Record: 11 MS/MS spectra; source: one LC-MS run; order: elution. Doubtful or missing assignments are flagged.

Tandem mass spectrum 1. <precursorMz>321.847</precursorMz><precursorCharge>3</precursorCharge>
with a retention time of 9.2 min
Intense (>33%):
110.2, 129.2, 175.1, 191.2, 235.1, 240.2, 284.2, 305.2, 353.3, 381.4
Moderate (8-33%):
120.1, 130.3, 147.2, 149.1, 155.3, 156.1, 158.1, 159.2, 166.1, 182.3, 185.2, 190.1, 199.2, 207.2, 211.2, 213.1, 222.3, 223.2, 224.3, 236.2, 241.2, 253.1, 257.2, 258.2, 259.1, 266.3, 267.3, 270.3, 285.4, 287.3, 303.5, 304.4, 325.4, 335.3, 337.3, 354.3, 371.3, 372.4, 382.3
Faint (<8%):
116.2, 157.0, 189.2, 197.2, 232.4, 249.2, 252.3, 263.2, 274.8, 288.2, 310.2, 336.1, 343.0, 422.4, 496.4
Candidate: EKIPDPHK, probability 0.99
Protein match: Oxaloacetate tautomerase FAHD1, mitochondrial (FAHD1, Q6P587)
Annotation: 129.2 [y1-H2O], 235.1 [b4^2+], 284.2 [y2], 110.2 [imm(H)], 381.4 [y3], 266.3 [y2-H2O], 371.3 [b3], 147.2 [y1], 382.3 [y3 13C], 496.4 [y4]

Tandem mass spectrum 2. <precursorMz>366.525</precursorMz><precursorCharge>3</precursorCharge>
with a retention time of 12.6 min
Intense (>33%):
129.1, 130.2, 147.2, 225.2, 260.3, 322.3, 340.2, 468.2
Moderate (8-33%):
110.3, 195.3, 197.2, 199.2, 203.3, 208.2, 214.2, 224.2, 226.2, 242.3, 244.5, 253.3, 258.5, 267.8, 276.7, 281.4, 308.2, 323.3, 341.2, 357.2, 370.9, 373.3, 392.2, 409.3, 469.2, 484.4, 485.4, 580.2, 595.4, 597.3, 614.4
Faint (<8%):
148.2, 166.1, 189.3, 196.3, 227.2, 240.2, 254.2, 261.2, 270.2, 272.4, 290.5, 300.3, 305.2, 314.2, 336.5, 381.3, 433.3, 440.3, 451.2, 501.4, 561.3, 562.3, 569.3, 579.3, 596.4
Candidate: SHDQEQLIK, probability 0.99
Protein match: Acyl-coenzyme A synthetase ACSM3, mitochondrial (ACSM3, Q53FZ2)
Annotation: 147.2 [y1], 225.2 [b2], 130.2 [y1-NH3], 340.2 [b3], 260.3 [y2], 129.1 [y1-H2O], 468.2 [b4], 197.2 [a2], 373.3 [y3], 597.3 [b5], 242.3 [y2-H2O], 110.3 [imm(H)], 469.2 [b4 13C], 501.4 [y4], 451.2 [b4-NH3], 579.3 [b5-H2O]

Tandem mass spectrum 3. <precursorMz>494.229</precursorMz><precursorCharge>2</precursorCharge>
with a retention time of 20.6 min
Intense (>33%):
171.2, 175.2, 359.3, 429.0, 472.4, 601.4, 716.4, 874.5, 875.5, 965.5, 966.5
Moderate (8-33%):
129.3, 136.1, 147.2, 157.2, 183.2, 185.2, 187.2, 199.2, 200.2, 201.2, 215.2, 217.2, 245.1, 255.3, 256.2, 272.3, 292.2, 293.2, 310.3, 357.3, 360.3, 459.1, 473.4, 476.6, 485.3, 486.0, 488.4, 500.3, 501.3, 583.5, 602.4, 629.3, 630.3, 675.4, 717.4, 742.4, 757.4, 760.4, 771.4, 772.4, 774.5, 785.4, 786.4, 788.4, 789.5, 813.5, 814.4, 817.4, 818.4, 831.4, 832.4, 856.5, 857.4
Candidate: SDSPAGSNPR, probability 0.80
Annotation: 601.4 [y6], 716.4 [b8], 175.2 [y1], 785.4 [y8], 717.4 [b8 13C], 813.5 [b9], 485.3 [prec-H2O^2+], 272.3 [y2], 157.2 [y1-H2O], 786.4 [y8 13C], 185.2 [b2-H2O], 473.4 [y4], 255.3 [y2-NH3], 583.5 [y6-H2O], 814.4 [b9 13C]

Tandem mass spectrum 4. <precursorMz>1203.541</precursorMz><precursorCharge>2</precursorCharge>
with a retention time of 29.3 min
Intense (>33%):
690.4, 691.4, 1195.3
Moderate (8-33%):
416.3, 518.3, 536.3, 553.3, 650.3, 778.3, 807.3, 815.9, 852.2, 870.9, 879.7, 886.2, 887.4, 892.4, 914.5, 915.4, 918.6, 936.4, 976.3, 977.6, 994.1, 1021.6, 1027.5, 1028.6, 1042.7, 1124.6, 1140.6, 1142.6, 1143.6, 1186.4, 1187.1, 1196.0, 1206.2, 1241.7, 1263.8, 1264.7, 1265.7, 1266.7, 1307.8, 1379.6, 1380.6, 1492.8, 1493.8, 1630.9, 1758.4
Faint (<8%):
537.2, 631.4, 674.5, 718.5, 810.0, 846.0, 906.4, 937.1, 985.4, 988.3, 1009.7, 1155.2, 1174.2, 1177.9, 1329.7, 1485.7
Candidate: EYQDLQHLDNEESDHHQLR, probability 0.99
Protein match: Asialoglycoprotein receptor 1 (ASGR1, P07306)
Annotation: 690.4 [y5], 1492.8 [y12], 536.3 [b4], 1493.8 [y12 13C], 1380.6 [y11 13C], 1021.6 [y8], 1379.6 [y11], 1264.7 [y10], 1265.7 [y10 13C], 553.3 [y4], 879.7 [y14^2+], 1142.6 [b9], 914.5 [b7], 518.3 [b4-H2O], 1027.5 [b8], 1124.6 [b9-H2O], 1028.6 [b8 13C], 892.4 [y7], 1143.6 [b9 13C], 915.4 [b7 13C], 416.3 [y3], 1009.7 [b8-H2O], 631.4 [b5-H2O], 537.2 [b4 13C]

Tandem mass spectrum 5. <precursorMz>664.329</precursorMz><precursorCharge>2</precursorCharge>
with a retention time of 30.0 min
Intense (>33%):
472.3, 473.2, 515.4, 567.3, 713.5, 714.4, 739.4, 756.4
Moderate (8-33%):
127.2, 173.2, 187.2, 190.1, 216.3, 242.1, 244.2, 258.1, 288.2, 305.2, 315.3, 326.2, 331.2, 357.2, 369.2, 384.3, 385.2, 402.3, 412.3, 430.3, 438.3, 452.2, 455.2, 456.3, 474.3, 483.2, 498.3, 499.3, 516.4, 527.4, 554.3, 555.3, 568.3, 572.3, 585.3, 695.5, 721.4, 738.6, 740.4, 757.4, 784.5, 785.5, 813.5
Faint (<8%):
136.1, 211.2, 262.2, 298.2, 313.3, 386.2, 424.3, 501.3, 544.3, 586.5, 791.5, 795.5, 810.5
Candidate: EKENAPEGPTQK, probability 0.90
Protein match: Sperm-associated antigen 16 protein (SPAG16, Q8N0X2)
Annotation: 756.4 [y7], 473.2 [y4], 258.1 [b2], 757.4 [y7 13C], 572.3 [b5], 554.3 [b5-H2O], 369.2 [b3-H2O], 483.2 [b4-H2O], 474.3 [y4 13C], 501.3 [b4], 810.5 [y8-NH3], 544.3 [a5]

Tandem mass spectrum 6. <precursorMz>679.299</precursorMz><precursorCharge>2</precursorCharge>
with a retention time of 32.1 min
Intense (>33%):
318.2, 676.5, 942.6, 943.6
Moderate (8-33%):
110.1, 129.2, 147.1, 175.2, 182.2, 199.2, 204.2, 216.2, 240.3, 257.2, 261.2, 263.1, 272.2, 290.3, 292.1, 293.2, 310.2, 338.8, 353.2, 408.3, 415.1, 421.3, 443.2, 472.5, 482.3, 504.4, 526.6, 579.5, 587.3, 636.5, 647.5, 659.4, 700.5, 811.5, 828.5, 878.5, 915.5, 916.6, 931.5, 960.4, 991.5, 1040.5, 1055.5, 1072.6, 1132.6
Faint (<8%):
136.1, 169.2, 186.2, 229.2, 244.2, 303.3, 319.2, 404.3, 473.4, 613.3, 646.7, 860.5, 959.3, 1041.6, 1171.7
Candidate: M[Oxidation]GQSQSGGHGPGGGK, probability 0.80; alternatively MGQSQSGGH[Oxidation]GPGGGK, probability 0.10
Protein match: 26S proteasome regulatory subunit 4 (PSMC1, P62191)
Annotation (top candidate): 318.2 [y4], 129.2 [y1-H2O], 1040.5 [b11], 472.5 [y6], 147.1 [y1], 204.2 [y2], 110.1 [imm(H)], 261.2 [y3], 415.1 [y5], 1041.6 [b11 13C], 186.2 [y2-H2O], 244.2 [y3-NH3]

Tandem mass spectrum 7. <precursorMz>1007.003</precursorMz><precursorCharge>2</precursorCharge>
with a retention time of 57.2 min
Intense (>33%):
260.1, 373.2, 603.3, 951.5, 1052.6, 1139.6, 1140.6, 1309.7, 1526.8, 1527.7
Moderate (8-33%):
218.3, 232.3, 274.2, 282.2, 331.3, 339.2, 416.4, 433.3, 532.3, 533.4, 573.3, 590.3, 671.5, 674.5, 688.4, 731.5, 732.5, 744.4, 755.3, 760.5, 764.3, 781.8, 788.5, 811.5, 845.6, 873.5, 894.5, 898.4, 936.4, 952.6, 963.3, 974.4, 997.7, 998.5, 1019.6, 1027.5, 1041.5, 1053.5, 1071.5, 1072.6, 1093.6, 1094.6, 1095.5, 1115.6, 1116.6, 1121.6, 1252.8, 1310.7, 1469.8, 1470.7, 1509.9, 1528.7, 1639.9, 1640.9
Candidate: SRENNNNNEKVLDLEPK, probability 0.45
Annotation: 373.2 [y3 or b3], 1526.8 [y13], 573.3 [a5], 764.3 [y13^2+ or b13^2+]

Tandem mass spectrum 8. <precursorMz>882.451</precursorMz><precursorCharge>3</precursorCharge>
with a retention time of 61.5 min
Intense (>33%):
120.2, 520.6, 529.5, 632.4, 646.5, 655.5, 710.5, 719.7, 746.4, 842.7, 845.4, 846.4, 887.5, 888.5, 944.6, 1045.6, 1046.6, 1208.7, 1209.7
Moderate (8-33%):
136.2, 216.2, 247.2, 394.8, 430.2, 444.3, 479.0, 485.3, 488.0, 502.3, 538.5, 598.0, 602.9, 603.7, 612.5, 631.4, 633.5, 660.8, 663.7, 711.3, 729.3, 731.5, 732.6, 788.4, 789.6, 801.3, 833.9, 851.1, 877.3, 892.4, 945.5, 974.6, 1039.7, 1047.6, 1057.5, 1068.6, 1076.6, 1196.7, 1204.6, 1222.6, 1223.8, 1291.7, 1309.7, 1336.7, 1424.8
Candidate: PIHHFVGVSTFSQYTVVDENAVAK, probability 0.90
Annotation: 845.4 [y8], 1045.6 [y10], 944.6 [y9], 887.5 [b8], 1208.7 [y11], 846.4 [y8 13C], 1046.6 [y10 13C], 1209.7 [y11 13C], 842.7 [b15-H2O^2+], 746.4 [y7], 719.7 [b13^2+], 888.5 [b8 13C], 655.5 [b12^2+], 710.5 [b13-H2O^2+], 632.4 [b5], 120.2 [imm(F)], 646.5 [b12-H2O^2+], 945.5 [y9 13C], 731.5 [b6], 974.6 [b9], 1057.5 [b10-H2O], 1222.6 [b11], 444.3 [b8^2+], 788.4 [b7], 488.0 [b9^2+], 801.3 [b14^2+], 485.3 [b4], 538.5 [b10^2+], 1291.7 [b12-H2O], 394.8 [b7^2+], 502.3 [y5], 631.4 [y6], 1336.7 [y12], 136.2 [imm(Y)], 1309.7 [b12], 633.5 [b5 13C], 833.9 [b23^3+], 1223.8 [b11 13C]

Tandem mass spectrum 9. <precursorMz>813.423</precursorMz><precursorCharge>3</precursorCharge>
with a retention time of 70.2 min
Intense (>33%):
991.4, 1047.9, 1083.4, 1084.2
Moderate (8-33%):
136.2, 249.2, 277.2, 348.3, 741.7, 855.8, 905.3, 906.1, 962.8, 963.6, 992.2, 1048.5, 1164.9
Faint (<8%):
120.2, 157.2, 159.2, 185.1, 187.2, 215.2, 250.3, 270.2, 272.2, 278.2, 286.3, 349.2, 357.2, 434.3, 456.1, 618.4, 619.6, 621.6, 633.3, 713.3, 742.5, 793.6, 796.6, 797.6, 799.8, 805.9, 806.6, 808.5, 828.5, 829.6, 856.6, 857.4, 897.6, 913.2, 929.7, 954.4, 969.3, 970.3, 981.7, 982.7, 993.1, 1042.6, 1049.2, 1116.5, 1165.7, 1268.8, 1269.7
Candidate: SLALDPTKGYIYWTEWGGKPR, probability 0.40
Annotation: 991.4 [b17^2+], 962.8 [b16^2+], 136.2 [imm(Y)], 159.2 [imm(W)], 1116.5 [y9], 808.5 [b8-H2O]

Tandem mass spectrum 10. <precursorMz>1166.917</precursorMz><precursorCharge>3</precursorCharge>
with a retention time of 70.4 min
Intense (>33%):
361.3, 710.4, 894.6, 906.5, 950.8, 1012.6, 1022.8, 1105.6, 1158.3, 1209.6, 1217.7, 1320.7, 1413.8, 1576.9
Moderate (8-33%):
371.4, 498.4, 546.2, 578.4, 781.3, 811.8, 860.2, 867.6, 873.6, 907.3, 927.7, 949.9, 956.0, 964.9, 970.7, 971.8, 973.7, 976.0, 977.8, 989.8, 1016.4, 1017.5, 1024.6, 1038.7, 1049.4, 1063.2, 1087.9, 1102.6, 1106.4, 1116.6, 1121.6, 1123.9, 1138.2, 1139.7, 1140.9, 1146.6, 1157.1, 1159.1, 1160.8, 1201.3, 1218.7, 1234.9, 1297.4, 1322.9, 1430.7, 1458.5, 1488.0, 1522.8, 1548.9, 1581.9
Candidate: LM[Oxidation]HQAALLGGLIQDAPNYGWEVAQPVPHDWR, probability 0.90
Protein match: Thioredoxin reductase 2, mitochondrial (TXNRD2, Q9NNW7)
Annotation: 710.4 [y5], 906.5 [y7], 1105.6 [y9], 894.6 [b8], 1217.7 [b12-NH3], 1576.9 [y13], 361.3 [y2], 907.3 [y7 13C], 1218.7 [b12-NH3 13C], 927.7 [y15^2+], 1121.6 [b11], 1548.9 [b15], 1106.4 [y9 13C], 976.0 [y16^2+], 1297.4 [b24^2+]

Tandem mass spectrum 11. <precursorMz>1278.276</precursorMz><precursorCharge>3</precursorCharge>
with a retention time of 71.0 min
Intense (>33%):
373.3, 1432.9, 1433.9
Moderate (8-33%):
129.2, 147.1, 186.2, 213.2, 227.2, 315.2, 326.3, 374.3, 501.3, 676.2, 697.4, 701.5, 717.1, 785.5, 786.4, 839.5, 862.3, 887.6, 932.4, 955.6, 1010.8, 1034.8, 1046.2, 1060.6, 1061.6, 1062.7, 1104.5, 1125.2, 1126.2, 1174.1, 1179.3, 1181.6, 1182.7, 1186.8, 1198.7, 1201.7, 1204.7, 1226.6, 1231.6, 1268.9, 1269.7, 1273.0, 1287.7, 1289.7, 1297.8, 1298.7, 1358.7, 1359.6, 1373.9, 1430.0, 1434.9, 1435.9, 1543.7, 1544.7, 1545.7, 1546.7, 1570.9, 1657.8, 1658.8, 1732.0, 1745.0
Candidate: ANEFGEVDLNHASSLGGDYMGVHPMGLFWSLKPEK, probability 0.99
Protein match: Bile acid-CoA:amino acid N-acyltransferase (BAAT, Q14032)
Annotation: 373.3 [y3], 1432.9 [y12], 1433.9 [y12 13C], 1268.9 [y23^2+], 315.2 [b3], 1269.7 [a12], 1181.6 [y21^2+], 501.3 [y4 or b5-H2O], 129.2 [y1-H2O], 374.3 [y3 13C], 1125.2 [y20^2+], 785.5 [y13^2+], 1543.7 [y28^2+], 1226.6 [b11], 717.1 [y12^2+], 186.2 [b2], 1430.0 [y26^2+], 147.1 [y1], 1204.7 [y10], 887.6 [y7], 1186.8 [b33^3+ or y10-H2O], 1010.8 [y17^2+], 701.5 [y6], 1657.8 [y30^2+ or b31-H2O^2+], 862.3 [b8]

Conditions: Sample from Homo sapiens. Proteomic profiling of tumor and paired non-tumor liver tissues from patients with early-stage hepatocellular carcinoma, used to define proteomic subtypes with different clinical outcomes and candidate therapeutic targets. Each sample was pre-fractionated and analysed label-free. Proteolysis was carried out with trypsin. The spectra come from Orbitrap Fusion, and fragmentation was by HCD. Fragments were measured at unit resolution, so match them within 0.5 m/z.